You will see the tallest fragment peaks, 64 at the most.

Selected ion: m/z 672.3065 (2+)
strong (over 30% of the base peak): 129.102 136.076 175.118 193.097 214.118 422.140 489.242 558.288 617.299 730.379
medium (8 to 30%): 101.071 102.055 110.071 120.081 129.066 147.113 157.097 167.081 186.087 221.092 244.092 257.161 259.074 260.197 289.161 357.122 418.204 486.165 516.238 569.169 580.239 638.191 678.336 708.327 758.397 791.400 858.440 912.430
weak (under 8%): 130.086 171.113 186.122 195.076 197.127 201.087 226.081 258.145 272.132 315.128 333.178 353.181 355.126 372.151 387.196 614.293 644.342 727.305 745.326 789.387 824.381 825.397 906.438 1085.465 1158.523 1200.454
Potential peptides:
- [-17.0265]-QMNEQLQAENR - high
Formula: C53H86N18O21S; Error: +3.6 ppm; Cleavages seen: 8 of 10; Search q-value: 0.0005; Taxon: Mus musculus
Ion assignments: imm. Q at 101.071 | imm. E at 102.055 | y(1) at 175.118 | y(2)-NH3 at 272.132 | y(2) at 289.161 | internal AEN at 315.128 | b(3) at 357.122 | internal NEQ at 372.151 | y(3) at 418.204 | b(4) at 486.165 | y(4) at 489.242 | y(5) at 617.299 | b(6) at 727.305 | y(6) at 730.379 | y(7) at 858.440

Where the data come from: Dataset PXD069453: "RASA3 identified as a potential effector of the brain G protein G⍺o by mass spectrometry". The sample was prepared from Mus musculus. Sample conditions: material: whole brain lysate immunoprecipitate; treatment: anti-Gαo IP, GTPγS; dose: 100 µM nucleotide; extract: gel plug in-gel tryptic digest. Digestion was done with trypsin. Which instrument? Q Exactive Plus.